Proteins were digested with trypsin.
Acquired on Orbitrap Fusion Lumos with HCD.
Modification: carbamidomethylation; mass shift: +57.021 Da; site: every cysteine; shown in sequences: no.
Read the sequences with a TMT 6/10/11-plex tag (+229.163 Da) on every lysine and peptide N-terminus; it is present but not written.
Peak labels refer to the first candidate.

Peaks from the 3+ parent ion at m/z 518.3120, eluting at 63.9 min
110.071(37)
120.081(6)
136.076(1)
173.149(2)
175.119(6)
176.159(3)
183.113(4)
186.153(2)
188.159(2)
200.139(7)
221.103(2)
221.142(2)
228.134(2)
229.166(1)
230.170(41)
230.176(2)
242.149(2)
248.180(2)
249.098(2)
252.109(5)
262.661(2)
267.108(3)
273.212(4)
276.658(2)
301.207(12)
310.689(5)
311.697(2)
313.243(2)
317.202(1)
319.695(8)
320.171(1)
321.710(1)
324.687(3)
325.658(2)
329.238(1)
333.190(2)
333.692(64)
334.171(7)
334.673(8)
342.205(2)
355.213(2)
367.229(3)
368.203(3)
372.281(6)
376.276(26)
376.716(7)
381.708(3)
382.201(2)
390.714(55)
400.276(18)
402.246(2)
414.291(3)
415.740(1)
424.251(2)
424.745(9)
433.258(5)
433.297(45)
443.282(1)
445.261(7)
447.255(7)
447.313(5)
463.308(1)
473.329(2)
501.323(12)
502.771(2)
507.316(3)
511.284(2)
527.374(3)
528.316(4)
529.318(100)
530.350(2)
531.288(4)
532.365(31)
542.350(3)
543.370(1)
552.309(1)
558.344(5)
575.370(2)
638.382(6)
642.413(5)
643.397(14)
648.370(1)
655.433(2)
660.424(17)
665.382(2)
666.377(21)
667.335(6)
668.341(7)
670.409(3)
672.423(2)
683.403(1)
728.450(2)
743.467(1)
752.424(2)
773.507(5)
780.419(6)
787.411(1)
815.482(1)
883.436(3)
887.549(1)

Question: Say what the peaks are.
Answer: 376.276: y1, 433.297: y2, 532.365: y3, 660.424: y4, 773.507: y5, 887.549: y6, 342.205: y7^3, 301.207: b1, 400.276: b2, 529.318: b3, 666.377: b4, 333.692: b4^2, 780.419: b5, 390.714: b5^2, 447.255: b6^2, 511.284: b7^2, 642.413: y4-18, 643.397: y4-17, 648.370: b4-18, 324.687: b4-18^2, 381.708: b5-18^2, 382.201: b5-17^2, 502.771: b7-17^2, 552.309: b8-17^2, 273.212: a1, 372.281: a2, 501.323: a3, 638.382: a4, 752.424: a5, 200.139: NI-28 internal, 228.134: NI internal, 242.149: IQ internal, 249.098: EH-18 internal, 252.109: HN internal, 267.108: EH internal, 110.071: immonium H, 230.170: intact tag

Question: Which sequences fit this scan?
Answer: AVEHNIQVGK (0.99)